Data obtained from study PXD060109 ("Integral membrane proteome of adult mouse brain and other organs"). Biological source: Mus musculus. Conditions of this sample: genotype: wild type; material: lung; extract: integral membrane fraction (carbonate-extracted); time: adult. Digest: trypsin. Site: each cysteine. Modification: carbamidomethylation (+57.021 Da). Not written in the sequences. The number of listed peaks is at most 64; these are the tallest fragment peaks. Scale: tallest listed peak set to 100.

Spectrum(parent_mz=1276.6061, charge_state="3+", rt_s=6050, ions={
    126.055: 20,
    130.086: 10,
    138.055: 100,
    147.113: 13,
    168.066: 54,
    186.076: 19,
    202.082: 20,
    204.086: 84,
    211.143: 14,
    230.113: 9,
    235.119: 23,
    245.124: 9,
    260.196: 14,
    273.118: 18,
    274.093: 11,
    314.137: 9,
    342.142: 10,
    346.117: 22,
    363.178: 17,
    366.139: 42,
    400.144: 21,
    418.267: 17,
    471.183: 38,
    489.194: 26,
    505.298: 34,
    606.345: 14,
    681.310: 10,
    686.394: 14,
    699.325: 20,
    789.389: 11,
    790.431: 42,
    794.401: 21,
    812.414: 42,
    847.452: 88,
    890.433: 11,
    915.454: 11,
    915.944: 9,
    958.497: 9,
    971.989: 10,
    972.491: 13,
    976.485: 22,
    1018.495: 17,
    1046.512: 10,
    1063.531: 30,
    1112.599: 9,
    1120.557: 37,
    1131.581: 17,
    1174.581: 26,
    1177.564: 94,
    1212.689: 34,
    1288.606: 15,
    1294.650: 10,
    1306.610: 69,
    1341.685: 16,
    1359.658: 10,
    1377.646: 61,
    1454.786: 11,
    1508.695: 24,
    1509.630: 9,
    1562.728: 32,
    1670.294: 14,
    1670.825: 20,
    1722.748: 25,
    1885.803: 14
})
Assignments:
- 147.113: y1
- 260.196: y2
- 418.267: y4
- 505.298: y5
- 606.345: y6
- 790.431: y8
- 847.452: y9
- 976.485: y10
- 1063.531: y11
- 1120.557: y12
- 1177.564: y13
- 1306.610: y14
- 1377.646: y15
- 1562.728: y17
- 1722.748: y18
- 1885.803: y19
- 1508.695: y29++
- 1670.294: y32++
- 202.082: b3
- 273.118: b4
- 489.194: b6
- 699.325: b8
- 812.414: b9
- 1046.512: b11
- 1174.581: b12
- 915.454: b18++
- 971.989: b19++
- 130.086: y1-NH3
- 1288.606: y14-H2O
- 342.142: b5-H2O
- 471.183: b6-H2O
- 681.310: b8-H2O
- 794.401: b9-H2O
- 245.124: a4
- 211.143: PL internal
- 230.113: TQ internal
- 235.119: PH internal
- 314.137: SEP internal
- 346.117: CGQ internal
- 363.178: PHQ internal
- 686.394: PLLPHQ internal
- 972.491: b19++ M+1
Ranking:
- SGGASEPLLPHQPSLETQLYCGQAEGGSEGPSTSGTLK (99%)
Formula: C161H255N45O61S
Theoretical neutral mass: 3826.7956 Da
Matched intensity: 66%
Backbone bonds with an ion: 24 of 37
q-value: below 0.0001
Protein's organism: Mus musculus
Observed mass: 3826.796 Da
Residues whose order the peaks leave open: S1-G3, S5-E6, P7-L8, P10-H11, P13-Q18, G22-Q23, P31-S32, G35-T36